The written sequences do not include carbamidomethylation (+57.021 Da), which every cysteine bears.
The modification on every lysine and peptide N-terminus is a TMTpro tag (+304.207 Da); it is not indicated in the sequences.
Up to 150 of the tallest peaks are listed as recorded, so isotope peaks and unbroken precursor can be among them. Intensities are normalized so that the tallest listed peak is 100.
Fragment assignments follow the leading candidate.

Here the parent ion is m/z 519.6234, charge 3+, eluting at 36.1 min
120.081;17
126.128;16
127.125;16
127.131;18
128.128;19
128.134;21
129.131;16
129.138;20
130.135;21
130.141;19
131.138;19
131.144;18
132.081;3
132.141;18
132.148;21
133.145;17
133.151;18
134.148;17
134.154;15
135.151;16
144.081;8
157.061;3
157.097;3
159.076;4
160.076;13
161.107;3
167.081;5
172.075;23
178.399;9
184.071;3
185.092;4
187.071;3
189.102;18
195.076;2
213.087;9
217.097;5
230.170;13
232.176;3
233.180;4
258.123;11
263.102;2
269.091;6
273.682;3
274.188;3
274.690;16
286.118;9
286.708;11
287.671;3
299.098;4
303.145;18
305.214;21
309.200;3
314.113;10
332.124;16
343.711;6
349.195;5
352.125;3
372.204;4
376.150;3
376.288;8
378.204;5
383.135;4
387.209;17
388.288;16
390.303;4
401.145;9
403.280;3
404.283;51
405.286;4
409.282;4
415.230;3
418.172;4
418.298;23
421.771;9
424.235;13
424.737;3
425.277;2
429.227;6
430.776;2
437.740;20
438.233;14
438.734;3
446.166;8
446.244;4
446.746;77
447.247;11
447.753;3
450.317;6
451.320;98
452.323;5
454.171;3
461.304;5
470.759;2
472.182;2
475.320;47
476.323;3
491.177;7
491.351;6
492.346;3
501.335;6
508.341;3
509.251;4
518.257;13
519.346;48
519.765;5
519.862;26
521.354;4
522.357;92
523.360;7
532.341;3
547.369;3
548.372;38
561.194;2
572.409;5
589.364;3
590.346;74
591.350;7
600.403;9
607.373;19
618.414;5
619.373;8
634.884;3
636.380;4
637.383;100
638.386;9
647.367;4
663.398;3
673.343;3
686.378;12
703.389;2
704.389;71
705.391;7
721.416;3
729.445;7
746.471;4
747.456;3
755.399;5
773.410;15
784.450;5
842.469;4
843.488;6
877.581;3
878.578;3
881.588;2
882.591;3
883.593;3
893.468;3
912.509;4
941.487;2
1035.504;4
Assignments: 451.320 -> y1; 522.357 -> y2; 637.383 -> y3; 784.450 -> y4; 404.283 -> b1; 475.320 -> b2; 590.346 -> b3; 704.389 -> b4; 773.410 -> b5; 1035.504 -> b7; 619.373 -> y3-H2O; 686.378 -> b4-H2O; 755.399 -> b5-H2O; 376.288 -> a1; 159.076 -> internal AD-CO; 184.071 -> internal NS[Dehydrated]; 187.071 -> internal AD; 189.102 -> internal S[Dehydrated]F-CO; 217.097 -> internal S[Dehydrated]F; 263.102 -> internal FD; 299.098 -> internal DNS[Dehydrated]; 314.113 -> internal S[Dehydrated]FD-H2O; 332.124 -> internal S[Dehydrated]FD; 446.166 -> internal DNS[Dehydrated]F; 120.081 -> imm(F); 305.214 -> cleaved tag; 126.128 -> tag reporter; 127.125 -> tag reporter; 127.131 -> tag reporter; 128.128 -> tag reporter; 128.134 -> tag reporter; 129.131 -> tag reporter; 129.138 -> tag reporter; 130.135 -> tag reporter; 130.141 -> tag reporter; 131.138 -> tag reporter; 131.144 -> tag reporter; 132.141 -> tag reporter; 132.148 -> tag reporter; 133.145 -> tag reporter; 133.151 -> tag reporter; 134.148 -> tag reporter; 134.154 -> tag reporter; 135.151 -> tag reporter; 405.286 -> b1 13C; 452.323 -> y1 13C; 476.323 -> b2 13C; 523.360 -> y2 13C; 591.350 -> b3 13C; 638.386 -> y3 13C; 705.391 -> b4 13C
Candidate peptides:
  VADNS[Dehydrated]FDAK - 90%
Theoretical neutral mass: 1555.8492 Da; Intensity explained: 58%; Bonds covered: 8 of 8; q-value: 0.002

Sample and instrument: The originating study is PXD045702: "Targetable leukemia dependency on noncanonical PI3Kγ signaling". The material is from Homo sapiens. The protein sample was treated with trypsin for digestion. The peptide ions were fragmented by HCD; the mass spectrometer was Orbitrap Fusion Lumos.